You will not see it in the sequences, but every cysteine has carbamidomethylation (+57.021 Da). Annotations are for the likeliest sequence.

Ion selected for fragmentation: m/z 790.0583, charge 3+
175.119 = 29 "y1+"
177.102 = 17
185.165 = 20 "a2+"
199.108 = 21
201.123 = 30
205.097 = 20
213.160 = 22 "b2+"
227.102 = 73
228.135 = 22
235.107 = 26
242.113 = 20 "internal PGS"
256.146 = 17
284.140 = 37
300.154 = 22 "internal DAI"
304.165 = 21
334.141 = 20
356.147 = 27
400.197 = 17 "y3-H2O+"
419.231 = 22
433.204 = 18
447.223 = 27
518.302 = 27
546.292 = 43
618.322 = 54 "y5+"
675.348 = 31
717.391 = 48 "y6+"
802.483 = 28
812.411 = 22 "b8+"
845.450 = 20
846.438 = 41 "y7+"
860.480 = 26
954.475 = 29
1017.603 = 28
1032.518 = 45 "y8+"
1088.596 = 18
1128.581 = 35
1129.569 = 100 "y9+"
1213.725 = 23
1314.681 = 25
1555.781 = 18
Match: IVNGEDAIPGSWPWQ(deam)VSLQDR
Chance of being right: 0.85
Close rivals: nothing close
Formula: C106H158N28O34
Calculated mass: 2367.1495 Da
Backbone bonds with an ion: 8 of 20
Protein: Chymotrypsinogen B (Ctrb1, Q9CR35)
Protein positions: 34-54
Species: Mus musculus
Neutral mass: 2367.153 Da

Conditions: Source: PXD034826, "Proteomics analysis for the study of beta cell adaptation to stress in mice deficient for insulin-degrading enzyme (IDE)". Sampled organism(s): Mus musculus. Islets (~100 per mouse) lysed in RIPA, ethanol-precipitated, reduced/alkylated (TCEP/CAA), trypsin digested; nanoLC on 50 cm C18 column, 180 min gradient, Q Exactive Plus, top-10 data-dependent HCD, triplicate injections. Conditions of this sample: strain: NOD; material: pancreatic islets. The digest was prepared with trypsin. Fragments with a clear isotope pattern were recalculated as singly charged ions.